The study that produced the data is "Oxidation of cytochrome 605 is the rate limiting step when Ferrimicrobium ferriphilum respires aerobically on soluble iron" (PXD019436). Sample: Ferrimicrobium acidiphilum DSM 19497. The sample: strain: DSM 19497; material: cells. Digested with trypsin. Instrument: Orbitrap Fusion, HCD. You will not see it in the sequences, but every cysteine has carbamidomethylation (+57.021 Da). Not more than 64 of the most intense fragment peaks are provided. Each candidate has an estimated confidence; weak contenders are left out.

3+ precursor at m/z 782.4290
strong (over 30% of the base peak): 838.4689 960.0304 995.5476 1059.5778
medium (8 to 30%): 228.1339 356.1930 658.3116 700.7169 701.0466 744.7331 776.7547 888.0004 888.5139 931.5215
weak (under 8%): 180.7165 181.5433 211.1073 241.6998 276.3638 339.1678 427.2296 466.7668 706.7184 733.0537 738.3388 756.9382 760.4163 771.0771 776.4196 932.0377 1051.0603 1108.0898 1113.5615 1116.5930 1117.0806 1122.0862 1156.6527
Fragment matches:
760.4163  y6
1156.6527  y10
756.9382  y13++
838.4689  y14++
888.0004  y15++
931.5215  y16++
960.0304  y17++
995.5476  y18++
706.7184  y19+++
1116.5930  y20++
744.7331  y20+++
228.1339  b2
356.1930  b3
427.2296  b4
1051.0603  y19-NH3++
1108.0898  y20-NH3++
211.1073  b2-NH3
339.1678  b3-NH3
776.4196  p-H2O+++
776.7547  p-NH3+++
Matches:
1. LNQAGSVYVTRPSLVHYIATR, probability 98%
Chemical formula: C105H169N31O30 | Intensity explained: 70% | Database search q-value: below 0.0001 | Protein's organism: Ferrimicrobium acidiphilum | Measured neutral mass: 2344.265 Da | Residues the ladder does not order: V9-R11, P12-V15, H16-R21